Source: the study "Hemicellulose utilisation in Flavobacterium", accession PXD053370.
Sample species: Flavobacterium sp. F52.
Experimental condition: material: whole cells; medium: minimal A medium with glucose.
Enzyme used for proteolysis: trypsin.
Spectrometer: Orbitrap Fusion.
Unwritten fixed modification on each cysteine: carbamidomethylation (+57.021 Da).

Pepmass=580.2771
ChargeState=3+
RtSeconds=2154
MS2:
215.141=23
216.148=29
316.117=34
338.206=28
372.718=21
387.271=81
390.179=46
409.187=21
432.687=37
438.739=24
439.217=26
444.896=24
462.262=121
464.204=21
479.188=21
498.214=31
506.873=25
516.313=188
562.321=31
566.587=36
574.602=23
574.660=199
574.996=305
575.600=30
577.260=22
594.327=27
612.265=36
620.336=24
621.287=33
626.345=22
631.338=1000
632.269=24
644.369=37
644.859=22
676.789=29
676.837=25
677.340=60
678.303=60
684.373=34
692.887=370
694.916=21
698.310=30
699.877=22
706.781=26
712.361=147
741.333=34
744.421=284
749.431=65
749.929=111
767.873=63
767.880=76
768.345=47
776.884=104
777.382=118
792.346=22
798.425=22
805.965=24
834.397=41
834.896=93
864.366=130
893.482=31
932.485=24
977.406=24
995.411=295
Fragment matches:
b3	316.117
y6^2	372.718
y3	387.271
b8^2	432.687
b9^2	498.214
y4	516.313
precursor-NH3^3	574.602
b11^2	612.265
y5	631.338
b12^2	676.789
y11^2	676.837
y12^2	712.361
y6	744.421
y13-H2O^2	767.880
y13^2	776.884
y13^2+i	777.382
y14^2	834.397
b8	864.366
y8	932.485
b9-H2O	977.406
b9	995.411
Putative peptide: ADEAKEYGMIDEVLR (secure, 99%)
PTMs: none
Error: -8.5 ppm
Share of listed intensity explained: 54%
Order not shown by the fragments: K5-Y7, V13-R15